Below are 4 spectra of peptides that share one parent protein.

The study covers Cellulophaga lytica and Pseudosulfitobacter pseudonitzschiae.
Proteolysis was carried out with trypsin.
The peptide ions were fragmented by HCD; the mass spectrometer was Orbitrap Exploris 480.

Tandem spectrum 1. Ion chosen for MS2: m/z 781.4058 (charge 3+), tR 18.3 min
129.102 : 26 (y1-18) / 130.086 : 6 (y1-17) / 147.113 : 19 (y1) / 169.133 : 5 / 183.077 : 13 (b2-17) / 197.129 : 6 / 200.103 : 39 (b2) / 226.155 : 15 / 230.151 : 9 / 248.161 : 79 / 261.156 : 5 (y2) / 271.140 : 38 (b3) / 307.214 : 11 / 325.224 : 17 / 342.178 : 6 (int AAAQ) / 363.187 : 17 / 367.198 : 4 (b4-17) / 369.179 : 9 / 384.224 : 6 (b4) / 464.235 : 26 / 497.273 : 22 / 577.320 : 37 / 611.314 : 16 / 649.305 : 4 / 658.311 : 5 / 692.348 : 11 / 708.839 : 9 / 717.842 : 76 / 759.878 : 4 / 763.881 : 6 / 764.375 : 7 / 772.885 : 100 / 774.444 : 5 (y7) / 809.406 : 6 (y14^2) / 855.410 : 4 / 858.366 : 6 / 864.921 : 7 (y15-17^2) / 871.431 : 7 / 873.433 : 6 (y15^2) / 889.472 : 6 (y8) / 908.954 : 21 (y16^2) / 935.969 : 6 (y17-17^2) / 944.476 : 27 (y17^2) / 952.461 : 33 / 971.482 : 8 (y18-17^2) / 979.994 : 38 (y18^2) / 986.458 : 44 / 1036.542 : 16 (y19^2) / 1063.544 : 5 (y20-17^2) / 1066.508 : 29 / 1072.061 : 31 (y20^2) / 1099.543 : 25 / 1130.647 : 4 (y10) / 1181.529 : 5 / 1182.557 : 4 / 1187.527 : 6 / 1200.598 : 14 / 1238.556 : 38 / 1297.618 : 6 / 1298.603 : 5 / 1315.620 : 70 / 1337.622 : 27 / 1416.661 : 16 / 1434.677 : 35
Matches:
1) AQALAAAQNEEDLKDANSKLNK (confidence 0.99)
Further peaks fit a co-eluting peptide: KPVGDNPYDITDTK (2+), giving 226.155 [b2], 248.161 [y2], 325.224 [b3], 363.187 [y3], 464.235 [y4], 497.273 [b5], 577.320 [y5], 611.314 [b6], 692.348 [y6], 855.410 [y7], 871.431 [b8], 952.461 [y8], 986.458 [b9], 1066.508 [y9], 1099.543 [b10], 1181.529 [y10], 1200.598 [b11], 1238.556 [y11], 1315.620 [b12], 1337.622 [y12], 1416.661 [b13], 1434.677 [y13]

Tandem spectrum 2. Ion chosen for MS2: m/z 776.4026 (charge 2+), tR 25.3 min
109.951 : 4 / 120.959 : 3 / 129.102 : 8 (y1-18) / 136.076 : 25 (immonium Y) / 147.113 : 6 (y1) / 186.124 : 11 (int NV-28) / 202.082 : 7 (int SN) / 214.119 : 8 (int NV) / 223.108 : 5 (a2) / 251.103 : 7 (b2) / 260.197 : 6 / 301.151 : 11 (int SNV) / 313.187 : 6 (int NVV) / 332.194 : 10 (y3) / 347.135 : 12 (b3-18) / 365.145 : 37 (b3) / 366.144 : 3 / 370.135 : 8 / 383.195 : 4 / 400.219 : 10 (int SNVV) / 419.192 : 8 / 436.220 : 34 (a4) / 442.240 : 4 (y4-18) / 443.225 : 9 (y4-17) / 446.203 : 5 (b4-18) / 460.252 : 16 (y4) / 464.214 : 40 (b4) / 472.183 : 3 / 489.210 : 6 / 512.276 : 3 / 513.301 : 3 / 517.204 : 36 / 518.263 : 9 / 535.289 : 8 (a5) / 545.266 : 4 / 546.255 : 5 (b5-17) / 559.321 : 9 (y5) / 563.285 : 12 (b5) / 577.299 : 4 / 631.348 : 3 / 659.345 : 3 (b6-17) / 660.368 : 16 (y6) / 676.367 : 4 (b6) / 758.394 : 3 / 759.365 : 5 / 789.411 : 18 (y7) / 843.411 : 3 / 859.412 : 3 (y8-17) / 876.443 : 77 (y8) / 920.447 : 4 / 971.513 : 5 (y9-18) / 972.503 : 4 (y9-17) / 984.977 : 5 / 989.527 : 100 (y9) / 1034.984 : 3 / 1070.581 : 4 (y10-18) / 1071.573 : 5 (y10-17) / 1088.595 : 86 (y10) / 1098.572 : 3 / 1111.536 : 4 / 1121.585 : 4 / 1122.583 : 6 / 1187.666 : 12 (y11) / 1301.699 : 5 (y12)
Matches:
1) YSNVVLSETVQNAK (confidence 0.90)

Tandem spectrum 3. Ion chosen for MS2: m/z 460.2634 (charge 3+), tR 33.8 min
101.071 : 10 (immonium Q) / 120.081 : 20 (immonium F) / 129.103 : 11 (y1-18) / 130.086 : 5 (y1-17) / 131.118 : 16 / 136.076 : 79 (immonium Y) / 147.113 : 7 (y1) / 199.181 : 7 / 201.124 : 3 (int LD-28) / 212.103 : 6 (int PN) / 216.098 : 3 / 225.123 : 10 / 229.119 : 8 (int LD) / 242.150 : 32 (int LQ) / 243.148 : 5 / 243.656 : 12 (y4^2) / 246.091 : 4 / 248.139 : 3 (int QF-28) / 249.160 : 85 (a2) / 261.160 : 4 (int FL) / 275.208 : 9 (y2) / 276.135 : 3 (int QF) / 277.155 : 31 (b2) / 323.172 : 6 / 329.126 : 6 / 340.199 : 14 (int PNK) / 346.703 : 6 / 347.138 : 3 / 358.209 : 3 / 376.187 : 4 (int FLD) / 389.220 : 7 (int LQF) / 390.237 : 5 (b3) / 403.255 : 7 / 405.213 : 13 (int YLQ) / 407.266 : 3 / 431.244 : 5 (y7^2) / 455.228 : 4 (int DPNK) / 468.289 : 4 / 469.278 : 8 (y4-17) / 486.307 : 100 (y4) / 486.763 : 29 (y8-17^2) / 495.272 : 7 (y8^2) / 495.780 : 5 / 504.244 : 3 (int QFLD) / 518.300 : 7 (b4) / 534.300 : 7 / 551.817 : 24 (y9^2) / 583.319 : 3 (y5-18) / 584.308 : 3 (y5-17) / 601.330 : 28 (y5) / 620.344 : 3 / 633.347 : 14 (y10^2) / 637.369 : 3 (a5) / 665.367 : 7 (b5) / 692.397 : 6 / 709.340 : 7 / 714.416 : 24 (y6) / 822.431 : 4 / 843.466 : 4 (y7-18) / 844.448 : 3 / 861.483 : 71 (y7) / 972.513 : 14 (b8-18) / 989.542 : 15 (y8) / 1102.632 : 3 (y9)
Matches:
1) LYLQFLDPNKK (confidence 0.99)

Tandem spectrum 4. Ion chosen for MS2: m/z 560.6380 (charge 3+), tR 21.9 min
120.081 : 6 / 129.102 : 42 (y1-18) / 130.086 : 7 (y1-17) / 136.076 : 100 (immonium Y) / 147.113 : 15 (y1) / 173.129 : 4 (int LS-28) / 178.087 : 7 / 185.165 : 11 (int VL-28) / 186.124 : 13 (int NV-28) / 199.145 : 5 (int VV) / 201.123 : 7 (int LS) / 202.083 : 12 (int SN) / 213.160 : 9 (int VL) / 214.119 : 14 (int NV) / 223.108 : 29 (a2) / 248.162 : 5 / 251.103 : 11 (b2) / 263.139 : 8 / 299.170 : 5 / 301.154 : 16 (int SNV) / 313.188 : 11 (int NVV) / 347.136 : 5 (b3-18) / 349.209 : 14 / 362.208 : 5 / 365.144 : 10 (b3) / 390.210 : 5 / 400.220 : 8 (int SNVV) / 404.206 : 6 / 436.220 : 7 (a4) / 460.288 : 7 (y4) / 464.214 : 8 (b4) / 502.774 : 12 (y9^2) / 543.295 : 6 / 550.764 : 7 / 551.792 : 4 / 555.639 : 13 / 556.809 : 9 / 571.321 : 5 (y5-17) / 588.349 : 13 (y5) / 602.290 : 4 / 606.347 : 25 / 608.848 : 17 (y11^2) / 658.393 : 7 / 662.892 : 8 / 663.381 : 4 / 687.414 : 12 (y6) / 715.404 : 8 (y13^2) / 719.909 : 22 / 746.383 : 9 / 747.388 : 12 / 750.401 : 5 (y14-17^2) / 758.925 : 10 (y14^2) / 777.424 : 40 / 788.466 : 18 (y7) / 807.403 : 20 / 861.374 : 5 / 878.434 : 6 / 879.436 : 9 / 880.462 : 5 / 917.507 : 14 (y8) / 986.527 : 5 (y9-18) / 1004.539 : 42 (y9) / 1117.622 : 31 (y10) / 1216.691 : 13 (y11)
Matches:
1) YSNVVLSETVQNAKK (confidence 0.99)

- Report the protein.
  Uncharacterized protein (Celly_1095, F0RFH6, Cellulophaga lytica).

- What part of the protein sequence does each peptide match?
  YSNVVLSETVQNAK (124-137), YSNVVLSETVQNAKK (124-138), AQALAAAQNEEDLKDANSKLNK (145-166), LYLQFLDPNKK (222-232).

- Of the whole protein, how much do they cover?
  Residue count: 48 covered of 298 total (16%).